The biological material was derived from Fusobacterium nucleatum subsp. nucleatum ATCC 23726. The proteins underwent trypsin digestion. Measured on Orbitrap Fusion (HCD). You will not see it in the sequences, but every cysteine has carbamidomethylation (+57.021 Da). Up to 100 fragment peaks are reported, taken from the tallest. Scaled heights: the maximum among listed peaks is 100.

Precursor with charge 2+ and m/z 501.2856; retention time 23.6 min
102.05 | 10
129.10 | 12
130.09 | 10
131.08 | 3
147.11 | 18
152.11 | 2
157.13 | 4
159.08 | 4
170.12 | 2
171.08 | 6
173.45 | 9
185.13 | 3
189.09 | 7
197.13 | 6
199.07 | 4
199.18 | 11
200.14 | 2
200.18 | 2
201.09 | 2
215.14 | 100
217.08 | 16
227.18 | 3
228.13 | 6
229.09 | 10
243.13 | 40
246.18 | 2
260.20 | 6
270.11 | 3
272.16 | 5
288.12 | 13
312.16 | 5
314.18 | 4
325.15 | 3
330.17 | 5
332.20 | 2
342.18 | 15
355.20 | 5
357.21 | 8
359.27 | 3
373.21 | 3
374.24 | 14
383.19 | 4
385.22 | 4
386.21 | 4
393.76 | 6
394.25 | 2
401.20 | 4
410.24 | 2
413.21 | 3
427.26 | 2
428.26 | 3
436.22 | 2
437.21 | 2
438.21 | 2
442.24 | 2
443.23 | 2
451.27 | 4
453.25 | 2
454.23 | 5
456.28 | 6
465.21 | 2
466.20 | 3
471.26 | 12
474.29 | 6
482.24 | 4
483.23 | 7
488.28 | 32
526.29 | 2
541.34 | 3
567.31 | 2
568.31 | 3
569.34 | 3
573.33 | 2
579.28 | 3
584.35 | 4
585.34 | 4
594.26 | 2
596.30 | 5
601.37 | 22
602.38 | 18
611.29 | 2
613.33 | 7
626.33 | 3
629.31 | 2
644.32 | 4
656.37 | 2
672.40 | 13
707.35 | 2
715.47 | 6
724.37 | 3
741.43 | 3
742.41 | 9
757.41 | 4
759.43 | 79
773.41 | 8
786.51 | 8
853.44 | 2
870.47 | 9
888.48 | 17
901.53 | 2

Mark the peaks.
102.05 E immonium
129.10 y(1)-H2O
130.09 y(1)-NH3
131.08 SA-CO internal
147.11 y(1)
157.13 AI-CO internal
159.08 SA internal
185.13 AI internal
200.14 IN-CO internal
215.14 a(2)
228.13 IN internal
229.09 NN internal
243.13 b(2)
260.20 y(2)
272.16 SAI internal
312.16 b(3)-H2O
330.17 b(3)
342.18 INN internal
357.21 y(3)-NH3
373.21 a(4)
374.24 y(3)
383.19 b(4)-H2O
401.20 b(4)
413.21 AINN internal
471.26 y(4)-NH3
488.28 y(4)
601.37 y(5)
672.40 y(6)
724.37 b(7)-H2O
741.43 y(7)-H2O
742.41 y(7)-NH3
759.43 y(7)
870.47 y(8)-H2O
888.48 y(8)

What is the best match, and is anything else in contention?
#1 LESAINNLK (0.99)
Looks chimeric with: TDAIKDLVK/2 at m/z 501.79, with b(2) 217.08, y(2) 246.18, b(3) 288.12, y(3) 359.27, y(4) 474.29, b(6) 644.32, b(7) 757.41, y(7) 786.51